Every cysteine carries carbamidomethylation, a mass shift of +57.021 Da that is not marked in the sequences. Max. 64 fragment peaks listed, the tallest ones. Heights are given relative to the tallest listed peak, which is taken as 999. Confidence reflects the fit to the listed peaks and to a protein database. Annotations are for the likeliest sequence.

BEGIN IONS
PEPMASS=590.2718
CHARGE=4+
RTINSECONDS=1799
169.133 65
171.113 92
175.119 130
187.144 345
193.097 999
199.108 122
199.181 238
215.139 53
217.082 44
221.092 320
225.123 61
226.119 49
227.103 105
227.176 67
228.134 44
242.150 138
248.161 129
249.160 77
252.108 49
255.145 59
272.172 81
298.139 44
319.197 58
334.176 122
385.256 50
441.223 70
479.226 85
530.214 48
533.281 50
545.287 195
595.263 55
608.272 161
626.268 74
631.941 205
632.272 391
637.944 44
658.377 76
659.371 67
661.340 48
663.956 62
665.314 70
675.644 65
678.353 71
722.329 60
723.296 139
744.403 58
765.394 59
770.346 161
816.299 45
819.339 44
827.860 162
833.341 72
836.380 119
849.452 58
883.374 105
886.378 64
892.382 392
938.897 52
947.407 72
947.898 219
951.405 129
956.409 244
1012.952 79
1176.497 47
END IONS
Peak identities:
mz,ion
248.161,y2 +TK
319.197,y3 +A
479.226,y4 +C
608.272,y5 +E
723.296,y6 +D
836.380,y7 +L
951.405,y8 +D
770.346,y13++
827.860,y14++ +D
892.382,y15++ +E
595.263,y15+++
956.409,y16++ +Q
637.944,y16+++
1012.952,y17++ +L
675.644,y17+++
221.092,b2 +GY
334.176,b3 +I
883.374,y15-H2O++
947.407,y16-H2O++
947.898,y16-NH3++
193.097,a2
199.181,int IL-CO
227.176,int IL
242.150,int LQ
Peptide: GYILQEDGRSCKDLDECATK
Estimated confidence: near certain, 99%
PTMs: only the fixed ones | Theoretical neutral mass: 2357.0628 Da | Explained intensity: 55% | Residues the ladder does not order: G1-Y2, G8-K12, T19-K20

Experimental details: Sample source (organism): Homo sapiens. Sample conditions: strain: primary adipose-derived stem cells; medium: StemPro E8 serum- and albumin-free medium; time: 24 h preconditioning; method: nanoUPLC C18 reversed phase, Q Exactive Plus, positive mode, label-free. Protease: trypsin. The fragmentation method was HCD.